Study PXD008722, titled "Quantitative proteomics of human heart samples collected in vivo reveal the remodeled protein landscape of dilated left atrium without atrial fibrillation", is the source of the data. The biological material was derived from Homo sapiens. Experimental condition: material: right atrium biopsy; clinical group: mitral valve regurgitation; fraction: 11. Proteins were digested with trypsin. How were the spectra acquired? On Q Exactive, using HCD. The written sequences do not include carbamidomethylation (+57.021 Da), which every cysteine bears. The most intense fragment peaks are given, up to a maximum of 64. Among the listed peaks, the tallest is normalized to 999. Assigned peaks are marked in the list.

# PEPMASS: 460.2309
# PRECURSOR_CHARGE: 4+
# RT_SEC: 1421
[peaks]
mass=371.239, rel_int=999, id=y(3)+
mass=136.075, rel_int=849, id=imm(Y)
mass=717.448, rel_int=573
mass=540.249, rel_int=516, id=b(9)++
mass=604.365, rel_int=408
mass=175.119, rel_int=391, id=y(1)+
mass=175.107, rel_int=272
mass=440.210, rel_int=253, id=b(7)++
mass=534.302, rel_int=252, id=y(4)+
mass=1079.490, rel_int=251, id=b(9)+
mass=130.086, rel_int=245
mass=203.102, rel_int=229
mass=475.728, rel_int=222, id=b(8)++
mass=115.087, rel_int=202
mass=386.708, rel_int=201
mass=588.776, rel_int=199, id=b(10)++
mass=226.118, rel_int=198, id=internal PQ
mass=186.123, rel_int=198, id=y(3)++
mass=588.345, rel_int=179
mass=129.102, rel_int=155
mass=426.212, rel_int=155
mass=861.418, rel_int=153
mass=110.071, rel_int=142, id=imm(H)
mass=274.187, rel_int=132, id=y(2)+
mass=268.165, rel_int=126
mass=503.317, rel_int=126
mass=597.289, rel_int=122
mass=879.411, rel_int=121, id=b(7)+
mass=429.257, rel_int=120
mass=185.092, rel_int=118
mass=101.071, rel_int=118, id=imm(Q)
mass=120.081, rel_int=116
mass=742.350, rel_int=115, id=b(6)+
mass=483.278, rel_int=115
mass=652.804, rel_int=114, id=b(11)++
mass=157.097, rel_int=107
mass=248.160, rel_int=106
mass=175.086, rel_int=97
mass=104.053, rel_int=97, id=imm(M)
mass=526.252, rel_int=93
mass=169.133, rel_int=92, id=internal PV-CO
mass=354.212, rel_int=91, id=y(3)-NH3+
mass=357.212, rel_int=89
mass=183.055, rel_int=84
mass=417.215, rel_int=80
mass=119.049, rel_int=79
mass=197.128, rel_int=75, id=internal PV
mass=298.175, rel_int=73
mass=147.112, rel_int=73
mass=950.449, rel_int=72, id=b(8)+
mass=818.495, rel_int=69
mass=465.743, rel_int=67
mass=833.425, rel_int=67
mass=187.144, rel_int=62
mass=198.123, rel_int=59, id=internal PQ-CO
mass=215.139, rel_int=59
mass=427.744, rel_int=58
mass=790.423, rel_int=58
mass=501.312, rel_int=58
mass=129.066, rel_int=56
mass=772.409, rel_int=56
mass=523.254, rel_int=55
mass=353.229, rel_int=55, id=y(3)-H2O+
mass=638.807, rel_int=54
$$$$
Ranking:
- MDERPIHAEPQYPVR, 0.99
Mods: none
Elemental formula: C80H124N24O24S
Calculated mass: 1836.8941 Da
Cleavages seen: 9 of 14
Taxon: Homo sapiens
Observed mass: 1836.894 Da
Stretches of unproven order: M1-I6